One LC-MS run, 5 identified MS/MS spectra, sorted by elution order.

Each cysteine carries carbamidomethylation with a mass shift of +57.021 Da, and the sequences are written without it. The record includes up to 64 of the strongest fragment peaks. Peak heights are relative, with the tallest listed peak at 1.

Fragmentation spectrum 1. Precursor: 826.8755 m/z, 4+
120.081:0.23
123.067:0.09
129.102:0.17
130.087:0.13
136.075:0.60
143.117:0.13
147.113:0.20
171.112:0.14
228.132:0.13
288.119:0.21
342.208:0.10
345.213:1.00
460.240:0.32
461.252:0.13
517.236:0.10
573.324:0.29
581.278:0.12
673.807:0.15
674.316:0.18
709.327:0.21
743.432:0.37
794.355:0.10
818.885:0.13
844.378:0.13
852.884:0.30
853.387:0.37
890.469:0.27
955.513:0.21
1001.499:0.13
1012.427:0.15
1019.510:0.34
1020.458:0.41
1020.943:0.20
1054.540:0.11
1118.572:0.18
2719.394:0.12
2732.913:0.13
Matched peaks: {"345.213": "y3+", "136.075": "immonium Y", "743.432": "y7+", "853.387": "b16++ iso1", "1019.510": "y9+", "460.240": "y4+", "852.884": "b16++", "573.324": "y5+", "890.469": "y8+", "120.081": "immonium F", "288.119": "int. TGE", "709.327": "b13++", "955.513": "y9-CH4SO+", "147.113": "y1+", "1118.572": "y10+", "129.102": "y1-H2O+", "673.807": "b12++", "171.112": "b2+", "130.087": "y1-NH3+", "1001.499": "y9-H2O+", "844.378": "b16-NH3++", "143.117": "a2+", "581.278": "b10++"}
Proposed peptide: VAEHKDNYGFNAATGEYGDM(ox)VEM(ox)GILDPTK (90%)
Mods: oxidation on M20 and oxidation on M23
Elemental formula: C142H214N36O51S2
Share of listed intensity explained: 75%

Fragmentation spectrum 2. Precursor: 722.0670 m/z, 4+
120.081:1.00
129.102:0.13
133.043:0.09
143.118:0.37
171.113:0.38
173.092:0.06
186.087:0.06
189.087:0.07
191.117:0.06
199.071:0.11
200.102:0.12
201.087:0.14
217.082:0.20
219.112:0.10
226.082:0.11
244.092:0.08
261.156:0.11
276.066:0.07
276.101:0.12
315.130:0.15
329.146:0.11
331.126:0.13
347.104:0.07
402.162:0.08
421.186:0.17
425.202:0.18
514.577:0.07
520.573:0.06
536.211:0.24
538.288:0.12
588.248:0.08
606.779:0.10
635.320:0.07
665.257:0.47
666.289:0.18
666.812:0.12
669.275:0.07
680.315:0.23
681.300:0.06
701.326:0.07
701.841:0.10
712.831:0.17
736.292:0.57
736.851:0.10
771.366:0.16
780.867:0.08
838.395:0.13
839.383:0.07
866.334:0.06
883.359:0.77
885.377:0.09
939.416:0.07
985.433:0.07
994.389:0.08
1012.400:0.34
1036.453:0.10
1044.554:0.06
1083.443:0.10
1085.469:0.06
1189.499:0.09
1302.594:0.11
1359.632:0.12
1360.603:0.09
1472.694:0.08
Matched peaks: {"120.081": "immonium F", "883.359": "y7+", "736.292": "y6+", "665.257": "y5+", "171.113": "b2+", "143.118": "a2+", "1012.400": "y8+", "536.211": "y4+", "680.315": "b13++", "217.082": "int. SE", "421.186": "y3+", "771.366": "b15-H2O++", "315.130": "int. ENA", "201.087": "int. EA", "129.102": "y1-H2O+", "331.126": "int. SEN", "838.395": "b8+", "1359.632": "b13+", "199.071": "int. SE-H2O", "261.156": "y2+", "226.082": "int. EN-H2O", "1083.443": "y9+", "606.779": "b12++", "219.112": "int. FA", "736.851": "b14++", "133.043": "immonium C(cam)", "588.248": "b6+", "1472.694": "b14+", "994.389": "y8-H2O+", "402.162": "int. SENA", "244.092": "int. EN", "189.087": "int. SE-CO", "701.326": "b7+", "276.066": "int. DC", "635.320": "int. PGYGFL", "347.104": "int. GCE", "186.087": "int. NA", "173.092": "int. EA-CO", "866.334": "y7-NH3+", "191.117": "int. FA-CO"}
Proposed peptide: VAGCEAIHPGYGFLSENAEFAEDCNK (99%)
Mods: only the fixed ones
Elemental formula: C124H181N33O43S2
Share of listed intensity explained: 76%

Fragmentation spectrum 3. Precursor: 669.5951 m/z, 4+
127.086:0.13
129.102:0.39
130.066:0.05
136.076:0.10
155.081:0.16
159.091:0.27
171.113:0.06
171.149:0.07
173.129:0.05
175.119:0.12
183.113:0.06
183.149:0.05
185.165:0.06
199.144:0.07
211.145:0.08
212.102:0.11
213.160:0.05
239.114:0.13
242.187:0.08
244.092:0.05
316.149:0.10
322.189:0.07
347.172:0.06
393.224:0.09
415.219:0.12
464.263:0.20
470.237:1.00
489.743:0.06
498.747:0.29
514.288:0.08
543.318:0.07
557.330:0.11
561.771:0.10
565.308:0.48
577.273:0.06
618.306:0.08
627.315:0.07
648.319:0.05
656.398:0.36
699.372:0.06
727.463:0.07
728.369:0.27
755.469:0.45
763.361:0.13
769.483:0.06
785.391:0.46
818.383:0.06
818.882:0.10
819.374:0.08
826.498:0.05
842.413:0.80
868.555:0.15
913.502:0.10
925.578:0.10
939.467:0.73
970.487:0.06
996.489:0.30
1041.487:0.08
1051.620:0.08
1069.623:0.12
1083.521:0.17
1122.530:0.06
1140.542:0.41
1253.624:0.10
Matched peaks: {"763.361": "y13++", "175.119": "y1+", "316.149": "y5-NH3++", "818.882": "y14-NH3++", "627.315": "y16+++", "699.372": "b7+", "818.383": "y14-H2O++", "171.113": "b2+", "577.273": "y4+", "648.319": "y5+"}
Proposed peptide: VAANETLPLLQNQIQAEGHAIECR (90%)
Mods: only the fixed ones
Elemental formula: C113H187N35O38S
Share of listed intensity explained: 8%

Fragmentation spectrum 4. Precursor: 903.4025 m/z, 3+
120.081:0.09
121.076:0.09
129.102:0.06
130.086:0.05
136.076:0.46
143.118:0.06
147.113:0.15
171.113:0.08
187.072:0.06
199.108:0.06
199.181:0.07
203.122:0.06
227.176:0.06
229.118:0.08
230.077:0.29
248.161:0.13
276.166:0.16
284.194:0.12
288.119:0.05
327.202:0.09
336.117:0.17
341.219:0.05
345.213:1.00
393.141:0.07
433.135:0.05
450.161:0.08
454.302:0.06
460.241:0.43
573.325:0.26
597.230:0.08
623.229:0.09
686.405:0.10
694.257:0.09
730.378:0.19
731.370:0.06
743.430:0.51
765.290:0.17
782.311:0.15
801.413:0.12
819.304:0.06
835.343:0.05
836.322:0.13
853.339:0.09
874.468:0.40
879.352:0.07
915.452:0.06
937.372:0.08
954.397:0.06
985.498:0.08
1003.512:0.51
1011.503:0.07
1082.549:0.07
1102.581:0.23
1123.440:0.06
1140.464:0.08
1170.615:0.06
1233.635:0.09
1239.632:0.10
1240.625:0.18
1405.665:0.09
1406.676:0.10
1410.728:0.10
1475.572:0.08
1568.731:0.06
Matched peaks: {"345.213": "y3+", "1003.512": "y9+", "743.430": "y7+", "136.076": "immonium Y", "460.241": "y4+", "874.468": "y8+", "230.077": "b2+", "573.325": "y5+", "1102.581": "y10+", "336.117": "int. YGD", "765.290": "b7-NH3+", "147.113": "y1+", "782.311": "b7+", "836.322": "b8-NH3+", "248.161": "y2+", "284.194": "int. GIL", "686.405": "y6+", "1406.676": "y13+ iso1", "1405.665": "y13+", "327.202": "y3-H2O+", "120.081": "immonium F", "985.498": "y9-H2O+", "1475.572": "b14+", "450.161": "b4+", "597.230": "b5+", "1140.464": "b11+", "937.372": "b9-NH3+", "171.113": "int. GI", "229.118": "int. VE", "393.141": "b3+", "199.181": "int. IL-CO", "227.176": "int. IL", "143.118": "int. GI-CO", "129.102": "y1-H2O+", "954.397": "b9+", "1123.440": "b11-NH3+", "199.108": "int. PT", "187.072": "int. GE", "1568.731": "y14+", "433.135": "b4-NH3+", "835.343": "b8-H2O+", "288.119": "int. TGE", "130.086": "y1-NH3+"}
Proposed peptide: DNYGFNAATGEYGDMVEMGILDPTK (99%)
Mods: none
Elemental formula: C117H174N28O42S2
Share of listed intensity explained: 79%

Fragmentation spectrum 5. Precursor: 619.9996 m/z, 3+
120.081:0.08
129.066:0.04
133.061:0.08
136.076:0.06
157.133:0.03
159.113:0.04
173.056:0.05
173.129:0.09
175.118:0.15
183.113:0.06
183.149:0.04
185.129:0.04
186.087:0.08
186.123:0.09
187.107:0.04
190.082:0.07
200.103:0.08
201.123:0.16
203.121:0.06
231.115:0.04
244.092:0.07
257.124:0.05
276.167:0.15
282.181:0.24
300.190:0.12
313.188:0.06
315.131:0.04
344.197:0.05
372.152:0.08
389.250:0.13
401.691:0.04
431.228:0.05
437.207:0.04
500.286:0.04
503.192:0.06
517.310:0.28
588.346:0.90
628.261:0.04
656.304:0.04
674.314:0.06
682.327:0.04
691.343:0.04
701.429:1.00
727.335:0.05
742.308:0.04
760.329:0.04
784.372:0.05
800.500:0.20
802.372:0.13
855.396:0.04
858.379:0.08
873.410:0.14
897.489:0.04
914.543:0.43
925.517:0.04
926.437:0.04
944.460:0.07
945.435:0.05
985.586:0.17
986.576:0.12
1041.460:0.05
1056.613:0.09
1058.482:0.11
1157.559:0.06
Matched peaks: {"701.429": "y6+", "588.346": "y5+", "914.543": "y8+", "517.310": "y4+", "282.181": "b3-H2O+", "800.500": "y7+", "985.586": "y9+", "201.123": "b2+", "175.118": "y1+", "276.167": "y2+", "873.410": "b9+", "389.250": "y3+", "802.372": "b8+", "300.190": "b3+", "1058.482": "b11+", "173.129": "a2+", "1056.613": "y10+", "186.123": "y3-H2O++", "200.103": "int. QA", "372.152": "int. GGEQ", "186.087": "int. AN", "244.092": "int. GGE", "944.460": "b10+", "674.314": "b7+", "183.113": "b2-H2O+", "203.121": "int. VM-CO", "313.188": "int. LAQ", "1157.559": "b12+", "257.124": "int. AAN", "1041.460": "b11-NH3+", "431.228": "b4+", "784.372": "b8-H2O+", "855.396": "b9-H2O+", "231.115": "int. VM", "926.437": "b10-H2O+", "500.286": "y4-NH3+", "159.113": "int. SV-CO", "315.131": "int. GEQ", "656.304": "b7-H2O+", "187.107": "int. SV", "185.129": "int. LA", "157.133": "int. LA-CO"}
Proposed peptide: ISVMGGEQAANVLAQITR (99%)
Mods: none
Elemental formula: C78H136N24O26S
Share of listed intensity explained: 83%

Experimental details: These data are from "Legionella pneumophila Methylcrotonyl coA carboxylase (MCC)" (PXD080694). Species in the dataset: Legionella pneumophila subsp. pneumophila and Legionella pneumophila subsp. pneumophila str. Philadelphia 1. Sample conditions: strain: Philadelphia 1 (ATCC 33152); extract: StrepXT affinity purification, SDS-PAGE gel band. Digested with trypsin. MS instrument: Orbitrap Exploris 240.